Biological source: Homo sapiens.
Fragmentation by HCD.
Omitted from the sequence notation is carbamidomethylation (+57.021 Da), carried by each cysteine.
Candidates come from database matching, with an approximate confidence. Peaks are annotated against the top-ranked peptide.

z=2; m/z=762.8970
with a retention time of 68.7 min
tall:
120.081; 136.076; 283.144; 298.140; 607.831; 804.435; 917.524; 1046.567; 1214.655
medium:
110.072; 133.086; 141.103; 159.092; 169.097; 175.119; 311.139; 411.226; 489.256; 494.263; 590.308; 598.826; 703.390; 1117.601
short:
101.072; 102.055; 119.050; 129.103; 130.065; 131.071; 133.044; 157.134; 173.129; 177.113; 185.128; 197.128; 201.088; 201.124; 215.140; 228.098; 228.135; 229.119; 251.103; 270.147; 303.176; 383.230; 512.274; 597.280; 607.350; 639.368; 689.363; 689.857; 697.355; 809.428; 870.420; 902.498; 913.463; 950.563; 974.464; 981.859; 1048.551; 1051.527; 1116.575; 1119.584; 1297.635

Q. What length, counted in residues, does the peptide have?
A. Residues: 12.

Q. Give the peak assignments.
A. Q immonium (101.072), E immonium (102.055), F immonium (120.081), Y immonium (136.076), internal-PA-CO (141.103), W immonium (159.092), internal-PA (169.097), y1 (175.119), internal-IT-H2O (197.128), internal-AE (201.088), internal-IT (215.140), a2 (283.144), internal-PAE (298.140), y2 (303.176), b2 (311.139), internal-PAEI (411.226), y3 (489.256), internal-PAEIT (512.274), y4 (590.308), y10-H2O++ (598.826), y10++ (607.831), y11++ (689.363), y5 (703.390), y6 (804.435), y7 (917.524), y8 (1046.567), y9 (1117.601), y10 (1214.655)

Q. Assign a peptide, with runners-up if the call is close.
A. FYPAEITLTWQR
Probability: 0.99
Close rivals: none found

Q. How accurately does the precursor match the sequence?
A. Calculated m/z: 762.8959; error: +1.4 ppm.

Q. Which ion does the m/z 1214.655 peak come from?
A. The m/z 1214.655 peak is y10, meaning the last 10 residues (PAEITLTWQR), charge 1+.

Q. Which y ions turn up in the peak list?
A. y1, y2, y3, y4, y5, y6, y7, y8, y9, y10 and y11.